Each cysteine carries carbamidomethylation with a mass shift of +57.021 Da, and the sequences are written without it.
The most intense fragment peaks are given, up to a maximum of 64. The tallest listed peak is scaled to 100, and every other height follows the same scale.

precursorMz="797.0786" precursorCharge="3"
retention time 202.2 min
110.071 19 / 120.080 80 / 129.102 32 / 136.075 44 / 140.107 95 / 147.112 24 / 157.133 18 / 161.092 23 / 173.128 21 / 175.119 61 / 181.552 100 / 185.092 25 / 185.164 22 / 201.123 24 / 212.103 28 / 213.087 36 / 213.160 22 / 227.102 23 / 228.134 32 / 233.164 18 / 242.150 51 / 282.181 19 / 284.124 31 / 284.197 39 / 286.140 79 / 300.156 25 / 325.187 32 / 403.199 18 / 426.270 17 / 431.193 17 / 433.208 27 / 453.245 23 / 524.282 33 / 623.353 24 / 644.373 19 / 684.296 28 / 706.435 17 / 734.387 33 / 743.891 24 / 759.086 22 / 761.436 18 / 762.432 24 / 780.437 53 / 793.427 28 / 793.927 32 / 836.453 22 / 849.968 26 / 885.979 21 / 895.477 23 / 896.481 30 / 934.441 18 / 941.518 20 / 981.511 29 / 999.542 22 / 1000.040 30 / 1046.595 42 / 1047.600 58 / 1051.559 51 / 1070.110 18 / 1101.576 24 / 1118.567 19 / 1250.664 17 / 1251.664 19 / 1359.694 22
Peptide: TSPDAFVQLALQLAHYK(prop)DMGK (very low); alternatively TSPDAFVQLALQLAHYKDMGK(prop) (very low)
The fragments leave the site open.
Ions assigned (top candidate):
imm. H	110.071
imm. F	120.080
y1-H2O	129.102
imm. Y	136.075
y1	147.112
a2	161.092
b3	286.140
y19 3+	734.387
y14 2+	836.453
y15 2+	885.979
y7	934.441
y9	1118.567
y11	1359.694

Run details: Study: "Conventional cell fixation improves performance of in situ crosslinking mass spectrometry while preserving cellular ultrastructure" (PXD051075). Species listed for the study: Escherichia coli and Homo sapiens. Proteolytic enzyme: trypsin. How were the spectra acquired? On Orbitrap Eclipse, using HCD.